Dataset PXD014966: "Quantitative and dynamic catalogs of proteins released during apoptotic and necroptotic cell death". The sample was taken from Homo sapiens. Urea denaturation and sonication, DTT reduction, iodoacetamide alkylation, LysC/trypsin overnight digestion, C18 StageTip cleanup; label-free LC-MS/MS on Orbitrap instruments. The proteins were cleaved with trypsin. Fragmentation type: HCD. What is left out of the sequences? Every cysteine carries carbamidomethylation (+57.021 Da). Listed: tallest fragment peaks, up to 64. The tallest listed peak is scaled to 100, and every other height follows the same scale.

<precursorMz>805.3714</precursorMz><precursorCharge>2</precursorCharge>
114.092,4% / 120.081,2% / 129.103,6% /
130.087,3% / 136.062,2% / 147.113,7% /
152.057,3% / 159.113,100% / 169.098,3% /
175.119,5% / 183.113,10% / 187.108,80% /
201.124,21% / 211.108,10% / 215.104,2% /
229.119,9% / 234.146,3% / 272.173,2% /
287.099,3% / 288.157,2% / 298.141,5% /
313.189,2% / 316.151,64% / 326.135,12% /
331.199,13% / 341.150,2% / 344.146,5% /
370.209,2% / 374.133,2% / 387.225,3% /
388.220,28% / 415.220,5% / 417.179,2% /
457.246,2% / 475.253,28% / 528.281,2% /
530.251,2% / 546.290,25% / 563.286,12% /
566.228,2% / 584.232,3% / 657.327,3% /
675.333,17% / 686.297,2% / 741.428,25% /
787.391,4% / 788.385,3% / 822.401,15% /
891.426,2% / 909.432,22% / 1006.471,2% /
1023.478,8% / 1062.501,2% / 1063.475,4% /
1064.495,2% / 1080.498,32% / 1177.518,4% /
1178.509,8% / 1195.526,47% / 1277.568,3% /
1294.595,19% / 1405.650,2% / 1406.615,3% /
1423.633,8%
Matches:
* SVEVDGNSFEASGPSK	almost certain, 99%
Backbone bonds with an ion: 14 of 15
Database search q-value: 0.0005
Source protein: Interleukin enhancer-binding factor 3 (ILF3, Q12906)
Precursor neutral mass: 1608.728 Da
Termini: one end was not made by the enzyme
Residues whose order the peaks leave open: S1-V2
Peak annotations:
147.113: y1
234.146: y2
331.199: y3
388.220: y4
475.253: y5
546.290: y6
675.333: y7
822.401: y8
909.432: y9
1023.478: y10
1080.498: y11
1195.526: y12
1294.595: y13
1423.633: y14
187.108: b2
316.151: b3
415.220: b4
530.251: b5
129.103: y1-18
130.087: y1-17
313.189: y3-18
370.209: y4-18
457.246: y5-18
528.281: y6-18
657.327: y7-18
891.426: y9-18
1063.475: y11-17
1177.518: y12-18
1178.509: y12-17
1277.568: y13-17
1406.615: y14-17
169.098: b2-18
298.141: b3-18
159.113: a2
288.157: a3
387.225: a4
201.124: int VE-28
211.108: int VE-18
215.104: int VD
229.119: int VE
287.099: int DGN
326.135: int EVD-18
344.146: int EVD
374.133: int DGNS
120.081: imm(F)